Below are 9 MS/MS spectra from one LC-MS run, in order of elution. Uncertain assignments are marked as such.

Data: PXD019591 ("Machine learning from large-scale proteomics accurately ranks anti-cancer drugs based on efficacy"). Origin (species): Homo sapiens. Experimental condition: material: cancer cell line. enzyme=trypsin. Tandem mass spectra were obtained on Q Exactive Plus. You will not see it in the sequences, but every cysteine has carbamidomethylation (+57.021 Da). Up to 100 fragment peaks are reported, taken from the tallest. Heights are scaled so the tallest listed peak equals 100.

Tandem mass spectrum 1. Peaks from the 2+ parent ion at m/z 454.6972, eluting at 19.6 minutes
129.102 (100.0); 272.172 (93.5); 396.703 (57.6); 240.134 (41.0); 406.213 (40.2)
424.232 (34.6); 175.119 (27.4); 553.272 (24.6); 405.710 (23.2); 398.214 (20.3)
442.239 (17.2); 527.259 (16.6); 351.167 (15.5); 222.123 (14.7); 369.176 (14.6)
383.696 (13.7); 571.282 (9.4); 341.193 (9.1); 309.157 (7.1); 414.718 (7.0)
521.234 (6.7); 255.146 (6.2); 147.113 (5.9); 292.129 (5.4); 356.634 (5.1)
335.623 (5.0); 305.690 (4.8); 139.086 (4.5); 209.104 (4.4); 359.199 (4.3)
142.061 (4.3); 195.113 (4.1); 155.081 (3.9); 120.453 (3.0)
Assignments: 175.119 is y1+; 272.172 is y2+; 240.134 is b2+; 369.176 is b3+; 255.146 is y2-NH3+; 341.193 is y3-H3PO4+; 442.239 is y4-H3PO4+; 571.282 is y5-H3PO4+; 222.123 is b2-H2O+; 351.167 is b3-H2O+; 405.710 is parent-H3PO4++
Candidates:
1) (pyro)-QKETS(ph)PR - moderate, 75%
2) (pyro)-QKET(ph)SPR - very weak, 25%

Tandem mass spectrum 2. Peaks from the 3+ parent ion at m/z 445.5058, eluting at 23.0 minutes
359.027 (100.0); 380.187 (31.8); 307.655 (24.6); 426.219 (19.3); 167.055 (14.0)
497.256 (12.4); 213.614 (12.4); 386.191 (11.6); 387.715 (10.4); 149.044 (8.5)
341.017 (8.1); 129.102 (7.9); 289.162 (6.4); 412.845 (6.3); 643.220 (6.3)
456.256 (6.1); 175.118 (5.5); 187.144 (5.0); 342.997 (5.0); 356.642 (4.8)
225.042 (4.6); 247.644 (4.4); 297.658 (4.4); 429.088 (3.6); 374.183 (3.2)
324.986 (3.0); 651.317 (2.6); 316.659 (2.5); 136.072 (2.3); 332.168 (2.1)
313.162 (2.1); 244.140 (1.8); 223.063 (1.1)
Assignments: 175.118 is y1+; 289.162 is y2+; 426.219 is y3+; 213.614 is y3++; 497.256 is y4+; 297.658 is y5++; 244.140 is b2+; 332.168 is y6-H3PO4++; 313.162 is b3-H3PO4+; 643.220 is b5-H3PO4+; 412.845 is parent-H3PO4+++
Candidates:
1) SRS(ph)YS(ph)PAHNR - moderate, 70%
2) SRSY(ph)S(ph)PAHNR - very weak, 20%
3) S(ph)RSYS(ph)PAHNR - very weak, 5%

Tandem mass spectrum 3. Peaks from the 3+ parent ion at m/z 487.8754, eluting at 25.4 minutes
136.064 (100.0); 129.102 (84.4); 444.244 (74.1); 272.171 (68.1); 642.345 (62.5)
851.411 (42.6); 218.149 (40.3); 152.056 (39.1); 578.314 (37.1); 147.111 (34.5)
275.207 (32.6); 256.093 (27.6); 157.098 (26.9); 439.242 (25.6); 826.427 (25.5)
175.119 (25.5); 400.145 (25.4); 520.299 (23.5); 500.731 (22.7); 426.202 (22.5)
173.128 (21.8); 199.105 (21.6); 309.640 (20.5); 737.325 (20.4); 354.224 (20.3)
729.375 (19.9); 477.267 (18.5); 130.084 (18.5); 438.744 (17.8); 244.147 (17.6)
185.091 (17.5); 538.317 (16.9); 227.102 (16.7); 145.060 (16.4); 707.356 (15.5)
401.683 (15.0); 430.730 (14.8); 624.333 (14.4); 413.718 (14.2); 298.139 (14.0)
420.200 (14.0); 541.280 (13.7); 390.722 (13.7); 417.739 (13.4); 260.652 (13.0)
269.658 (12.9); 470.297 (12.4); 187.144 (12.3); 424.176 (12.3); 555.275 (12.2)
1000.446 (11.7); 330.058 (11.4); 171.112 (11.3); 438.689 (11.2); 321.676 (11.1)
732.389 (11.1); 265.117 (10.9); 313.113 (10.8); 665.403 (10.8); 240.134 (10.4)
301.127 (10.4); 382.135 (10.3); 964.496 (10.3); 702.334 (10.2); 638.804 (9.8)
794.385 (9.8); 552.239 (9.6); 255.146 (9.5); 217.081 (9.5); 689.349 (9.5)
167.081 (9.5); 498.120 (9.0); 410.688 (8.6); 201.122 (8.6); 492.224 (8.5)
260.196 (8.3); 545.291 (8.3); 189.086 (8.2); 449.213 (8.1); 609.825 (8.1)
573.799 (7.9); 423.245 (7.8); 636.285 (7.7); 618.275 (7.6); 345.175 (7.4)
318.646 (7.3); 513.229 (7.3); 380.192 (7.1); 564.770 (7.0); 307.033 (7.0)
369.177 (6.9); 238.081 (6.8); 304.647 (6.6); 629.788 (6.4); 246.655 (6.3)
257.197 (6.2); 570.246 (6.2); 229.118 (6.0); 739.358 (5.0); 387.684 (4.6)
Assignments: 147.111 is y1+; 275.207 is y2+; 477.267 is y4+; 578.314 is y5+; 707.356 is y6+; 794.385 is y7+; 851.411 is y8+; 964.496 is y9+; 145.060 is b2+; 498.120 is b5+; 129.102 is y1-H2O+; 130.084 is y1-NH3+; 257.197 is y2-H2O+; 689.349 is y6-H2O+; 345.175 is y6-H2O++; 638.804 is y13-H3PO4++; 400.145 is b5-H3PO4+; 513.229 is b6-H3PO4+; 570.246 is b7-H3PO4+
Candidates:
1) SGS(ph)GEIGSETSDKK - strong, 95%
Mods: phosphorylation on S3 | Formula: C54H93N16O29P | Calculated mass: 1460.6032 Da | Backbone bonds with an ion: 9 of 13 | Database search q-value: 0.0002

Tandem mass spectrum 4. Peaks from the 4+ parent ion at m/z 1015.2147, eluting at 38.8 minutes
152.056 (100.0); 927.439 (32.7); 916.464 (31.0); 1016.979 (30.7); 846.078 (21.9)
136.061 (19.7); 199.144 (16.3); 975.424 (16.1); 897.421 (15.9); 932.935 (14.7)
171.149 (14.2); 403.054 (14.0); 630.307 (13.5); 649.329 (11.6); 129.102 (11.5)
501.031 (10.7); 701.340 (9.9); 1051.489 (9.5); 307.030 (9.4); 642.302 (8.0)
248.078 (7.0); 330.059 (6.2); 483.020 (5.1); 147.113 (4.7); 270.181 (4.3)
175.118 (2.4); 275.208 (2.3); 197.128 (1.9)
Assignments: 147.113 is y1+; 630.307 is y5+; 701.340 is y6+; 927.439 is y8+; 897.421 is y16++; 932.935 is y17++; 1016.979 is y19++; 199.144 is b2+; 270.181 is b3+; 129.102 is y1-H2O+; 1051.489 is y20-H3PO4++; 171.149 is a2+; 649.329 is PVESHV internal
Candidates:
1) VVAPVESHVPESNQAQGES(ph)PAANEGTTVQHPEAPQEEK - moderate, 80%

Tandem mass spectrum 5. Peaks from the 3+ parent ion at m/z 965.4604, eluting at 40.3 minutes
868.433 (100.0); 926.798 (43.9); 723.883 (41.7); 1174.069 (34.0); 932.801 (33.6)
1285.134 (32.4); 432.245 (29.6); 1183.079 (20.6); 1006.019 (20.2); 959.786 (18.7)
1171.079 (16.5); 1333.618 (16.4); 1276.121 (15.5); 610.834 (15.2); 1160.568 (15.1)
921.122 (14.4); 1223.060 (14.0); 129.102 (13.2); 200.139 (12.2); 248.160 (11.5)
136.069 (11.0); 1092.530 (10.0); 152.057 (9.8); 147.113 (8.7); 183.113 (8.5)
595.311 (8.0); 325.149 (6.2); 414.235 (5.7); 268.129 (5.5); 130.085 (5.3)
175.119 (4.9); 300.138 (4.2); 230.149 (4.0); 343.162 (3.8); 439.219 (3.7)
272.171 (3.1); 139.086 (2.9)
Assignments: 147.113 is y1+; 248.160 is y2+; 432.245 is y4+; 595.311 is y5+; 610.834 is y11++; 723.883 is y13++; 343.162 is b3+; 129.102 is y1-H2O+; 130.085 is y1-NH3+; 230.149 is y2-H2O+; 414.235 is y4-H2O+; 1006.019 is y18-H3PO4++; 1171.079 is y21-H3PO4++; 1285.134 is y23-H3PO4++; 325.149 is b3-H2O+; 439.219 is b4-NH3+; 1183.079 is b21-H3PO4++; 1223.060 is b21-H2O++; 200.139 is a2+; 932.801 is parent-H3PO4+++; 959.786 is parent-NH3+++
Candidates:
1) QVDLESNPQNRS(ph)PESRPSVVYPSTK - strong, 85%
Mods: phosphorylation on S12 | Formula: C119H193N36O46P | Calculated mass: 2893.3607 Da | Backbone bonds with an ion: 7 of 24

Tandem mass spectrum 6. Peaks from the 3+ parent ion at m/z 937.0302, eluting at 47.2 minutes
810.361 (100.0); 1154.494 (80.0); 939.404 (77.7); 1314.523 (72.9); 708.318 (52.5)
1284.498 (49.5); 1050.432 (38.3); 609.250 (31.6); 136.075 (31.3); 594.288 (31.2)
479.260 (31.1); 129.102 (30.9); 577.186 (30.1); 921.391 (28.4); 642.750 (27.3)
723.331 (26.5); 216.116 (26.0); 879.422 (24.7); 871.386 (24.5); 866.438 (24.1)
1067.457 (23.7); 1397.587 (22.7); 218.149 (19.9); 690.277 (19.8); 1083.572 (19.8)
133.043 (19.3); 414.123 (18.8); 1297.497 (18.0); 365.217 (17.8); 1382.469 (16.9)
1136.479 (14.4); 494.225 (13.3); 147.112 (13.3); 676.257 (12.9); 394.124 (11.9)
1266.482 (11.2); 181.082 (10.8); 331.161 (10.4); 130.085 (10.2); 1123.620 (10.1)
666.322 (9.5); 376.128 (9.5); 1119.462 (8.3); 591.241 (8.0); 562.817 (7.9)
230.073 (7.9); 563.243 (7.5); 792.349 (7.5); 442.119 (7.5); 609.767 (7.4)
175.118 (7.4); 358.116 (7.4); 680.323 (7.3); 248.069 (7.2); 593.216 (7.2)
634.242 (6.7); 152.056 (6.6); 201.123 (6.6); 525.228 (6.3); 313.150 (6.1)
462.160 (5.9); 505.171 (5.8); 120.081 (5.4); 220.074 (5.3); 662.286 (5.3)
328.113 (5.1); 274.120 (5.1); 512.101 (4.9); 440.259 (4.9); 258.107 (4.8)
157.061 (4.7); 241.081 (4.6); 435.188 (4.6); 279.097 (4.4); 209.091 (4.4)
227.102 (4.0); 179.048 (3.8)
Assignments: 147.112 is y1+; 218.149 is y2+; 365.217 is y3+; 479.260 is y4+; 594.288 is y5+; 723.331 is y6+; 810.361 is y7+; 939.404 is y8+; 1067.457 is y9+; 1154.494 is y10+; 1314.523 is y11+; 331.161 is b3+; 494.225 is b4+; 609.250 is b5+; 708.318 is b6+; 871.386 is b7+; 1382.469 is b11+; 129.102 is y1-H2O+; 130.085 is y1-NH3+; 201.123 is y2-NH3+; 792.349 is y7-H2O+; 921.391 is y8-H2O+; 1050.432 is y9-NH3+; 525.228 is y9-H2O++; 1136.479 is y10-H2O+; 313.150 is b3-H2O+; 591.241 is b5-H2O+; 1284.498 is b11-H3PO4+; 642.750 is b11-H3PO4++; 1397.587 is b12-H3PO4+; 680.323 is a6+; 220.074 is CS-CO internal; 248.069 is CS internal; 258.107 is QE internal; 274.120 is IC internal; 279.097 is DY internal; 358.116 is CSQ-H2O internal; 376.128 is CSQ internal; 394.124 is DYD internal; 505.171 is CSQE internal; 512.101 is S(ph)DND internal; 120.081 is imm. F; 133.043 is imm. C(cam); 136.075 is imm. Y
Candidates:
1) SKDYDVYS(ph)DNDICSQESEDNFAK - very strong, 99%
Mods: phosphorylation on S8 | Formula: C113H166N29O51PS | Calculated mass: 2808.0746 Da | Backbone bonds with an ion: 17 of 22 | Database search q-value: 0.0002

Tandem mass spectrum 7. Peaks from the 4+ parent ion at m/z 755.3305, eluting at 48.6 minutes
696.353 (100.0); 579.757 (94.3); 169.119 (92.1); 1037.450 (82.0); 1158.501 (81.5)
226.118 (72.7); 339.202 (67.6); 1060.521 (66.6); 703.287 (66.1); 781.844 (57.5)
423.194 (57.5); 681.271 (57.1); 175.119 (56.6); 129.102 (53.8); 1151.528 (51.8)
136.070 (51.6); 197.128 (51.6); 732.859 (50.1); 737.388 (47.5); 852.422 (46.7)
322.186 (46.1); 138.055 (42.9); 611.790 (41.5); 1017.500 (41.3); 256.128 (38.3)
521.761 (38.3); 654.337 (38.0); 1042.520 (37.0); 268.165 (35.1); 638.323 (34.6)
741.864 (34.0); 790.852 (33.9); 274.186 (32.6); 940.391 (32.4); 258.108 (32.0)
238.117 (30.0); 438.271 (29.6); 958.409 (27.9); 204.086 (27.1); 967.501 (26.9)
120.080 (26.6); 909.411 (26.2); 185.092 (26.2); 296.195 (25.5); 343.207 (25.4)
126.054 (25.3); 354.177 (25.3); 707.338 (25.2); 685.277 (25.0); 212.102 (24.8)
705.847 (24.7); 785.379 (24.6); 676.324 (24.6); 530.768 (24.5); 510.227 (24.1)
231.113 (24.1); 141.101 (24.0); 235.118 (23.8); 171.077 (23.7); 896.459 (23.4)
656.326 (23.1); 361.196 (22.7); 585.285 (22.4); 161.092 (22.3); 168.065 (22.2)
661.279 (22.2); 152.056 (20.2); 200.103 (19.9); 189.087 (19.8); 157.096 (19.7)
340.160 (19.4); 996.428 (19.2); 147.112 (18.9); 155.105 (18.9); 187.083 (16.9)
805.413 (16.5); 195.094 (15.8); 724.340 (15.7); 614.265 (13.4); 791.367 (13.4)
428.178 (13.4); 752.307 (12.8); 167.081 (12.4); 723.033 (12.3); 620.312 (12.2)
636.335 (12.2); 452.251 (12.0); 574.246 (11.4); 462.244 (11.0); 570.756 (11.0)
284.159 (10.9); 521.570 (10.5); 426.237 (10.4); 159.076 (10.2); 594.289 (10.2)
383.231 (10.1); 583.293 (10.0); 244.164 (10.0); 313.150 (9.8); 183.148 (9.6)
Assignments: 175.119 is y1+; 361.196 is y2+; 462.244 is y3+; 696.353 is y5+; 1158.501 is y9+; 579.757 is y9++; 189.087 is b2+; 574.246 is b6+; 703.287 is b7+; 958.409 is b10+; 1060.521 is y9-H3PO4+; 530.768 is y9-H3PO4++; 570.756 is y9-H2O++; 614.265 is y10-H3PO4++; 790.852 is y13-H3PO4++; 171.077 is b2-H2O+; 428.178 is b5-H2O+; 685.277 is b7-H2O+; 940.391 is b10-H2O+; 1037.450 is b11-H2O+; 161.092 is a2+; 238.117 is PAS-H2O internal; 256.128 is PAS internal; 258.108 is ADA internal; 284.159 is SPV internal; 296.195 is PVV internal; 313.150 is SPQ internal; 354.177 is PQQ internal; 383.231 is SPVV internal; 452.251 is PASPV internal
Candidates:
1) TSADAQEPASPVVSPQQS(ph)PPTS(ph)PHTWR - moderate, 75%
2) TSADAQEPASPVVSPQQS(ph)PPT(ph)SPHTWR - very weak, 15%

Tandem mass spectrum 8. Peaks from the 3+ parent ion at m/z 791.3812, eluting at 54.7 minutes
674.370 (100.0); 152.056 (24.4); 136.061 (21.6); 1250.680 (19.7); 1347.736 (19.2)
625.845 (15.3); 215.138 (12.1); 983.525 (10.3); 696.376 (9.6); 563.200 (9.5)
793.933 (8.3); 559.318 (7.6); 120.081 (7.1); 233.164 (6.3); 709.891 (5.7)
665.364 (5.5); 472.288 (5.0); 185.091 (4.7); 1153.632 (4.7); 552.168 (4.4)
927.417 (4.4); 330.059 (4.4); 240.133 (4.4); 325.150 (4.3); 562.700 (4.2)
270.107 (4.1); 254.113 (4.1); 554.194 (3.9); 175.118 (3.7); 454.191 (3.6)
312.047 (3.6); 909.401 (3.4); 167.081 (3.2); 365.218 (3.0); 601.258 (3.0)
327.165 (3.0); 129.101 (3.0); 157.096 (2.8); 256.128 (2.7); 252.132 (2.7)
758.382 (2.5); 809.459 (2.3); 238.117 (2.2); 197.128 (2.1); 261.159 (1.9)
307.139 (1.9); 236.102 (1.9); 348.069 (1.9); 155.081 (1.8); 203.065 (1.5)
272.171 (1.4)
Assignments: 175.118 is y1+; 472.288 is y4+; 559.318 is y5+; 696.376 is y6+; 809.459 is y7+; 983.525 is y9+; 1153.632 is y11+; 1250.680 is y12+; 625.845 is y12++; 1347.736 is y13+; 674.370 is y13++; 709.891 is y14++; 793.933 is y16++; 185.091 is b2+; 552.168 is b5+; 665.364 is y13-H2O++; 167.081 is b2-H2O+; 254.113 is b3-H3PO4+; 325.150 is b4-H3PO4+; 454.191 is b5-H3PO4+; 601.258 is b6-H3PO4+; 927.417 is b10-H3PO4+; 157.096 is a2+; 155.081 is PG internal; 238.117 is SPA-H2O internal; 240.133 is PAA internal; 252.132 is PPG internal; 256.128 is SPA internal; 327.165 is SPAA internal; 365.218 is PPGI internal; 120.081 is imm. F
Candidates:
1) SPS(ph)AEFSPAAPPGISSIHSPSLR - weak, 55%
2) S(ph)PSAEFSPAAPPGISSIHSPSLR - weak, 40%

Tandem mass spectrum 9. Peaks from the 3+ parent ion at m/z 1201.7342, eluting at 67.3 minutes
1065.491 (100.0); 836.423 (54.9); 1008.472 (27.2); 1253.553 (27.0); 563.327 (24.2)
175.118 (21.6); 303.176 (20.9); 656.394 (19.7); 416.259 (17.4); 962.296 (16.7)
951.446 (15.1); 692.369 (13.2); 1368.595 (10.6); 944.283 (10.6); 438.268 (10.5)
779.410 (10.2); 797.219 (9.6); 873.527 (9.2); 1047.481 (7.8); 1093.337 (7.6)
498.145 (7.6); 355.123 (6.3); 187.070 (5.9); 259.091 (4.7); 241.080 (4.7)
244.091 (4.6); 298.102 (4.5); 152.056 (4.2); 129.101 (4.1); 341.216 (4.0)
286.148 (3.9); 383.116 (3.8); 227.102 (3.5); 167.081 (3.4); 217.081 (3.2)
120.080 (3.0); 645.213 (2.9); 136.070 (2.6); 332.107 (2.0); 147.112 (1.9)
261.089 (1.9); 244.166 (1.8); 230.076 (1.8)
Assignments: 175.118 is y1+; 303.176 is y2+; 416.259 is y3+; 563.327 is y4+; 692.369 is y5+; 836.423 is y7+; 951.446 is y8+; 1008.472 is y9+; 1065.491 is y10+; 1253.553 is y12+; 286.148 is y2-NH3+; 1047.481 is y10-H2O+; 187.070 is EG internal; 217.081 is DT internal; 230.076 is DGG internal; 241.080 is EE-H2O internal; 244.091 is EGG internal; 259.091 is EE internal; 261.089 is ME internal; 332.107 is DDT internal; 120.080 is imm. F
Candidates:
1) SDDTS(ph)DDDFMEEGGEEDGGS(ph)DGMGGDGSEFLQR - very weak, 30%
2) SDDT(ph)SDDDFMEEGGEEDGGS(ph)DGMGGDGSEFLQR - very weak, 15%
3) SDDT(ph)S(ph)DDDFMEEGGEEDGGSDGMGGDGSEFLQR - very weak, 15%
4) S(ph)DDTSDDDFMEEGGEEDGGS(ph)DGMGGDGSEFLQR - very weak, 15%